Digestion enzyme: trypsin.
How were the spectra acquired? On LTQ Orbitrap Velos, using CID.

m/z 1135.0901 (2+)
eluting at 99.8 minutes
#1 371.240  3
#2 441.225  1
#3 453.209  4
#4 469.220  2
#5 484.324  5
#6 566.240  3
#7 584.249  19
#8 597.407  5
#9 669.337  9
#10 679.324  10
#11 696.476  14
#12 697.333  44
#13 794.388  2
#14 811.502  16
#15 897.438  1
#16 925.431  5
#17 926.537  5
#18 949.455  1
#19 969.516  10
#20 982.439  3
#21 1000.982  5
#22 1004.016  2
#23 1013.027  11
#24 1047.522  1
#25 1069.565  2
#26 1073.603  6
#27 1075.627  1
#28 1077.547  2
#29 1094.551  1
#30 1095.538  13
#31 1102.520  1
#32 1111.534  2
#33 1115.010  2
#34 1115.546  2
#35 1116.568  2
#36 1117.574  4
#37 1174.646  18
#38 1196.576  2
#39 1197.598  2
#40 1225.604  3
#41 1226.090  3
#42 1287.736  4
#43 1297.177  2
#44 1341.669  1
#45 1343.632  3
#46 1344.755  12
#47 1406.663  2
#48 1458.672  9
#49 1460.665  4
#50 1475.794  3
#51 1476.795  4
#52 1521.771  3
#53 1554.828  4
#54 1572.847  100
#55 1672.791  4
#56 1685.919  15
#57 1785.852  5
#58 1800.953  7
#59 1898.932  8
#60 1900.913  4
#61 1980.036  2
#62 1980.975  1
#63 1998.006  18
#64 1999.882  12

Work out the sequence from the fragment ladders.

Taking the precursor at m/z 1135.0901 with its charge of 2+, we get a neutral mass of 2268.166 Da.

y ladder, read from the C-terminal end, beginning with water plus a proton (19.018):
y 371.240: +352.222 = a stretch that the mass alone does not identify
y 484.324: +113.084 = L/I
y 597.407: +113.083 = L/I
y 696.476: +99.069 = V
y 811.502: +115.026 = D
y 926.537: +115.035 = D
y 1073.603: +147.066 = F
y 1174.646: +101.043 = T
y 1287.736: +113.090 = L/I
y 1344.755: +57.019 = G
y 1475.794: +131.039 = M
y 1572.847: +97.053 = P
y 1685.919: +113.072 = L/I
y 1800.953: +115.034 = D
From the last y ion to the whole peptide (MH+): 468.22 = a stretch that the mass alone does not identify

b ions: N-terminus first, starting mass one proton (1.007):
b 469.220: +468.213 = a stretch that the mass alone does not identify
b 584.249: +115.029 = D
b 697.333: +113.084 = L/I
b 794.388: +97.055 = P
b 925.431: +131.043 = M
b 982.439: +57.008 = G
b 1095.538: +113.099 = L/I
b 1196.576: +101.038 = T
b 1343.632: +147.056 = F
b 1458.672: +115.040 = D
b 1785.852: +327.180 = a stretch that the mass alone does not identify
b 1898.932: +113.080 = L/I
b 1998.006: +99.074 = V
From the final b ion to the whole peptide (MH+ minus water): 253.16 = possibly P + R (order not shown)

Reading, N- to C-terminus: [gap 468.213]DLPMGLTFDDVLLV[gap 253.16] (unresolved stretches are given as masses). Mass does not tell L from I, so L stands for either.

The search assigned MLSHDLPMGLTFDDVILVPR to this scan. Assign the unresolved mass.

MLSH accounts for the 468.213 gap (calc. 468.215).
PR accounts for the 253.16 gap (calc. 253.154).
Total: 2268.165 Da calculated, 2268.166 Da from the precursor.

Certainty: 99%
Matched peaks:
  371.240 y3
  441.225 a4
  453.209 LSHD internal
  469.220 b4
  484.324 y4
  566.240 b5-H2O
  584.249 b5
  597.407 y5
  669.337 a6
  679.324 b6-H2O
  696.476 y6
  697.333 b6
  794.388 b7
  811.502 y7
  925.431 b8
  926.537 y8
  969.516 y17++
  982.439 b9
  1004.016 y18-H2O++
  1013.027 y18++
  1069.565 y19++
  1073.603 y9
  1095.538 b10
  1174.646 y10
  1196.576 b11
  1287.736 y11
  1343.632 b12
  1344.755 y12
  1458.672 b13
  1475.794 y13
  1476.795 y13 isotope
  1554.828 y14-H2O
  1572.847 y14
  1672.791 b15
  1685.919 y15
  1785.852 b16
  1800.953 y16
  1898.932 b17
  1998.006 b18